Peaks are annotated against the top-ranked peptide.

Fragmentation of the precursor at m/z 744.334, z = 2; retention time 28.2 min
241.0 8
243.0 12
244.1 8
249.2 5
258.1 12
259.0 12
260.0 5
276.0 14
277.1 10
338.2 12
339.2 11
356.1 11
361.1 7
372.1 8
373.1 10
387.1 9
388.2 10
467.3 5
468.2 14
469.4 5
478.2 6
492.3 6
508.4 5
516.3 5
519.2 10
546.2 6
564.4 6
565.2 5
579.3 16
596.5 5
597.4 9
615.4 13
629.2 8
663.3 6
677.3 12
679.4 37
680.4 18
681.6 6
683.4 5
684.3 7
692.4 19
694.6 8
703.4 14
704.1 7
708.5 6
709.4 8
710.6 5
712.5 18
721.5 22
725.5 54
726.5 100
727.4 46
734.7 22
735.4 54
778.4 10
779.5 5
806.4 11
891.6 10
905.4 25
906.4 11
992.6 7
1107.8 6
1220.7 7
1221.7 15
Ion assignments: 361.1 -> y3, 508.4 -> y4, 579.3 -> y5, 692.4 -> y6, 905.4 -> y8, 992.6 -> y9, 1221.7 -> y11, 249.2 -> b2-H2O, 478.2 -> b4-H2O, 778.4 -> b7-H2O, 468.2 -> a4, 679.4 -> b6-H2O or y12 2+, 735.4 -> precursor-H2O 2+, 779.5 -> b7-H2O 13C, 906.4 -> y8 13C
Likeliest peptide: EHNDSNVLAM(ox)GER
How sure: 99%
Mods: oxidation on M10
Calculated mass: 1486.6471 Da
Explained intensity: 27%
Cleavages seen: 7 of 12
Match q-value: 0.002
From protein: Ribose 5-phosphate isomerase B (HNR31_001240, A0A7V9Z5U1)
Order taken from the database: E1-H2, N3-D4, N6-V7, G11-R13

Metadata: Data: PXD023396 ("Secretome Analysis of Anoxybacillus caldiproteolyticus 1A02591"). Sample source (organism): Thermaerobacillus caldiproteolyticus. For digestion, trypsin was used. Precursors were fragmented using CID; instrument: LTQ Orbitrap Elite. Fragments were measured at unit resolution, so match them within 0.5 m/z.